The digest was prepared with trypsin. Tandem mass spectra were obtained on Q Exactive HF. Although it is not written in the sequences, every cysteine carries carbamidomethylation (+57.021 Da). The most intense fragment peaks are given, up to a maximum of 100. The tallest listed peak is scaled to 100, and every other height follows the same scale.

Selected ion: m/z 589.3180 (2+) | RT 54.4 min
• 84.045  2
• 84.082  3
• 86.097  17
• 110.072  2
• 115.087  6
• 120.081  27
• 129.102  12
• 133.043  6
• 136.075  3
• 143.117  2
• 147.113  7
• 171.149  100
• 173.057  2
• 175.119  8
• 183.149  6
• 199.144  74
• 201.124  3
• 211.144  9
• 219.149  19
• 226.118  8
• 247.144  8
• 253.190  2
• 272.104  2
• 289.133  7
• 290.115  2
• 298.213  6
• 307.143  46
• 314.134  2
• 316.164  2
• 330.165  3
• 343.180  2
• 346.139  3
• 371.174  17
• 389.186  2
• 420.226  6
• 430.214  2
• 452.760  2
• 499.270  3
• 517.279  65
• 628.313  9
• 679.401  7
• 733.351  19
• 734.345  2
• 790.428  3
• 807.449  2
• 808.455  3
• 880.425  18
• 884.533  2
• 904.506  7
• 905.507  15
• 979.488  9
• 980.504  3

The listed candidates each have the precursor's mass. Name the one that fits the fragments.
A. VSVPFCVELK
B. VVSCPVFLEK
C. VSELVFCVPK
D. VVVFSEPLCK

Option D. Matched fragment ions of the b and y series: 1 for A, 3 for B, 1 for C and 9 for D.

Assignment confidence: 99%
Identified fragments:
147.113  y1
307.143  y2
420.226  y3
517.279  y4
733.351  y6
880.425  y7
979.488  y8
199.144  b2
298.213  b3
129.102  y1-H2O
289.133  y2-H2O
290.115  y2-NH3
499.270  y4-H2O
628.313  y5-H2O
171.149  a2
183.149  int(PL-CO)
211.144  int(PL)
219.149  int(VF-CO)
247.144  int(VF)
314.134  int(SEP)
371.174  int(PLC)
84.045  Imm-E-H2O
84.082  Imm-K-NH3
86.097  Imm-L/I
120.081  Imm-F
133.043  Imm-C(cam)